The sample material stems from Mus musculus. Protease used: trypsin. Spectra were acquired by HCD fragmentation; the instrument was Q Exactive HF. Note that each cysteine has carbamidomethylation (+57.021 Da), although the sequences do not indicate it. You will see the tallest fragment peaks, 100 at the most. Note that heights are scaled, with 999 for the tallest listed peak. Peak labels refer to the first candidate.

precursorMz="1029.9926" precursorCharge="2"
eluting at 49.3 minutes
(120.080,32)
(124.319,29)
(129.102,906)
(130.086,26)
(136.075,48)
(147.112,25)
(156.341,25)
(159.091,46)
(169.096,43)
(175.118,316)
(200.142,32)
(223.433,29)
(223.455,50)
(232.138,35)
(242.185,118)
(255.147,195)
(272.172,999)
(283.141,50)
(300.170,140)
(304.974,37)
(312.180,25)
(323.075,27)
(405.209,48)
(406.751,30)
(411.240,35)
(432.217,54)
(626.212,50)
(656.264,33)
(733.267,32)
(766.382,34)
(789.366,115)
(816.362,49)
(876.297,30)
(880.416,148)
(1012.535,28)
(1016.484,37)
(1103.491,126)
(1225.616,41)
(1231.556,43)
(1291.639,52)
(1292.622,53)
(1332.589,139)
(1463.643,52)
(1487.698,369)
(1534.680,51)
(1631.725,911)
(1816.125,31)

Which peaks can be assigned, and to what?
175.118 = y1 +R | 432.217 = y3 +QE | 789.366 = y6 +EVE | 1103.491 = y9 +AQD | 1231.556 = y10 +Q | 1332.589 = y11 +T | 1463.643 = y12 +M | 1534.680 = y13 +A | 1631.725 = y14 +P | 816.362 = y14^2 | 880.416 = y15^2 +K | 300.170 = b2 +WL | 411.240 = b3-NH3 | 272.172 = a2 | 169.096 = internal-PA | 242.185 = internal-LK | 159.091 = immonium W

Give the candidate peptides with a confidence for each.
WLKPAMTQAQDEVEQER
Certainty: very high, 99%

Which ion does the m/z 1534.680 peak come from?
The signal at m/z 1534.680 corresponds to y13, namely the last 13 residues (AMTQAQDEVEQER), charge 1+.